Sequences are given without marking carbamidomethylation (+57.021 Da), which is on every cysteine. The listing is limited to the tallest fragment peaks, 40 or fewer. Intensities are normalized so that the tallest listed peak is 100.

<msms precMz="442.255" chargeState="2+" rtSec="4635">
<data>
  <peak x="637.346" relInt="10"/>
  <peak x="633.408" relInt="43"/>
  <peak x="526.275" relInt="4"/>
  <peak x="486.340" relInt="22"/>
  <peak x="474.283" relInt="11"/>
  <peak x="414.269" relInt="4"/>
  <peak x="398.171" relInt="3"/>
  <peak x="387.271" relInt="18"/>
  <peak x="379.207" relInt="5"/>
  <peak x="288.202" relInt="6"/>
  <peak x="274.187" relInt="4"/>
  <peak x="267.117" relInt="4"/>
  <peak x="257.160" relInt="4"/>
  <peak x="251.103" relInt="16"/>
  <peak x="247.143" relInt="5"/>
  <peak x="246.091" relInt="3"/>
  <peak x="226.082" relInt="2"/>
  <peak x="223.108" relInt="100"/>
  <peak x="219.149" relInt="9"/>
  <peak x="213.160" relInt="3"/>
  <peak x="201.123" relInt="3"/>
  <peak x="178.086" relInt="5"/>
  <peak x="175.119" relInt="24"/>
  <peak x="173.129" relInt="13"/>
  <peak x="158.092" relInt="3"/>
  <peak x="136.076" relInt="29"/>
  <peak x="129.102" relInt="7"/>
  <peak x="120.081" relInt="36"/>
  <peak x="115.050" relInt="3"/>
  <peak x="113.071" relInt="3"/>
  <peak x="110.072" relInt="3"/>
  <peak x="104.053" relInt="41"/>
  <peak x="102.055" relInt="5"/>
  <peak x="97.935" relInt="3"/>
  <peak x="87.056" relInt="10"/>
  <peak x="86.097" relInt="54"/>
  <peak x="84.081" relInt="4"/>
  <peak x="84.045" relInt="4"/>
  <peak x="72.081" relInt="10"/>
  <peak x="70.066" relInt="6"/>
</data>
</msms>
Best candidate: SYFVIVR, 99%
Mods: none
Elemental formula: C43H66N10O10
Calculated mass: 882.4963 Da
Matched intensity: 71%
Protein match: dynamin GTPase (NEMVEDRAFT_v1g191557, A7SN34)
Protein's organism: Nematostella vectensis
Neutral mass: 882.495 Da
Stretches of unproven order: S1-Y2
Annotated peaks: y1 = 175.119 | y2 = 274.187 | y3 = 387.271 | y4 = 486.340 | y5 = 633.408 | b2 = 251.103 | b3 = 398.171 | y1-NH3 = 158.092 | y2-NH3 = 257.160 | a2 = 223.108 | internal VI = 213.160 | internal FV-CO = 219.149 | internal FV = 247.143 | immonium V = 72.081 | immonium L/I = 86.097 | immonium F = 120.081 | immonium Y = 136.076

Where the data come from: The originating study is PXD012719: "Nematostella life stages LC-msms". Sample organism: Nematostella vectensis. The digestion used trypsin. Precursors were fragmented using HCD; instrument: Q Exactive.